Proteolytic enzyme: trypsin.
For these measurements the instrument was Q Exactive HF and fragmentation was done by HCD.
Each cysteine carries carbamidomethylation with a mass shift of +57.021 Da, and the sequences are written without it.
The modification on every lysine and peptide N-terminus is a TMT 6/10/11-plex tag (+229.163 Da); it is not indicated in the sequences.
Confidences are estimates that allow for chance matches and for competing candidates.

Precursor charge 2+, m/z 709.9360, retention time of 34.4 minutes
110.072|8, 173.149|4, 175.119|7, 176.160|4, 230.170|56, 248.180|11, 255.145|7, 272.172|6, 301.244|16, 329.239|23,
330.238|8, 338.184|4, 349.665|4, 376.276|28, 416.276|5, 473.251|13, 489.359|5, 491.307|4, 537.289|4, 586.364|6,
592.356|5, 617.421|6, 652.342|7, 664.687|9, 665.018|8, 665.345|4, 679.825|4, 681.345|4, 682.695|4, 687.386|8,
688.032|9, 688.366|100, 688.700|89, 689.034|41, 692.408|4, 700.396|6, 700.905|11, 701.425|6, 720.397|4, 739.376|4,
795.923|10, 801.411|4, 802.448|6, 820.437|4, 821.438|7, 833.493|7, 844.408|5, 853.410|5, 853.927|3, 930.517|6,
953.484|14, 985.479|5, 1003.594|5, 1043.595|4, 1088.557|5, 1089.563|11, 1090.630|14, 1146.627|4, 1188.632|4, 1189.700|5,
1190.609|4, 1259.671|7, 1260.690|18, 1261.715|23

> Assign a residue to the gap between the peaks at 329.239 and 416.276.
The gap is 87.037, which matches serine (S), residue mass 87.032.

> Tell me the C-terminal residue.
Lysine, written K.

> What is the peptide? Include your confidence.
VSGLSEQLK (almost certain)

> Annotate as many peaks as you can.
y1+ at 376.276 | y2+ at 489.359 | y3+ at 617.421 | y5+ at 833.493 | y7+ at 1003.594 | y8+ at 1090.630 | b1+ at 329.239 | b2+ at 416.276 | b6+ at 802.448 | b7+ at 930.517 | b8+ at 1043.595 | a1+ at 301.244 | p-NH3++ at 701.425 | cleaved tag at 230.170